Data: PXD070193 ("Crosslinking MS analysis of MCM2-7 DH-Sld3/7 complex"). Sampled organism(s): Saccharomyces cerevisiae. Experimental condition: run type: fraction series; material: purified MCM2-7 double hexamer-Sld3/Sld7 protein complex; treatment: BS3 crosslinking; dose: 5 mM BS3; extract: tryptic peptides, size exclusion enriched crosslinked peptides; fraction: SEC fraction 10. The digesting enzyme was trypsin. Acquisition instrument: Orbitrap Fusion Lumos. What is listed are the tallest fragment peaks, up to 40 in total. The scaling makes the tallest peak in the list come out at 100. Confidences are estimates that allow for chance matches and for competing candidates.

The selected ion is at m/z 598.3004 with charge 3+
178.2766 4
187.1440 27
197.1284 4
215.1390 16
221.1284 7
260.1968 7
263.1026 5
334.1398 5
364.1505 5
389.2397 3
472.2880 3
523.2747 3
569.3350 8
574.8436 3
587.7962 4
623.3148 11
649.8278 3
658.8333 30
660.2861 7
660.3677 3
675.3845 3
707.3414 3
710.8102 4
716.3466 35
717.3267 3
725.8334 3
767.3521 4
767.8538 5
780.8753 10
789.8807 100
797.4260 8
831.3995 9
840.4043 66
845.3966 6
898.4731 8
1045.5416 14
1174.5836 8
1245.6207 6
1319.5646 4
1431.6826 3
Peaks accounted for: {"y2": 260.1968, "y3": 389.2397, "y5": 660.3677, "y6": 797.4260, "y7": 898.4731, "y8": 1045.5416, "y8(2+)": 523.2747, "y9": 1174.5836, "y9(2+)": 587.7962, "y10": 1245.6207, "y10(2+)": 623.3148, "y11(2+)": 658.8333, "y12": 1431.6826, "y12(2+)": 716.3466, "y13(2+)": 789.8807, "y14(2+)": 840.4043, "b2": 215.1390, "b13(2+)": 767.3521, "y11-H2O(2+)": 649.8278, "y12-H2O(2+)": 707.3414, "y13-H2O(2+)": 780.8753, "y14-H2O(2+)": 831.3995, "b2-H2O": 197.1284, "a2": 187.1440, "FD internal": 263.1026, "FDA internal": 334.1398, "TFD internal": 364.1505, "b13(2+) 13C": 767.8538}
Proposed peptide: ITFDAAEFTHRDELK
Match probability: 0.99
Competing matches: none close
Mods: none | Theoretical neutral mass: 1791.8792 Da | Precursor mass error: +0.1 ppm | Backbone bonds with an ion: 12 of 14 | Protein: Mitochondrial morphogenesis protein SLD7 (SLD7, Q08457) | Organism: Saccharomyces cerevisiae | Precursor neutral mass: 1791.879 Da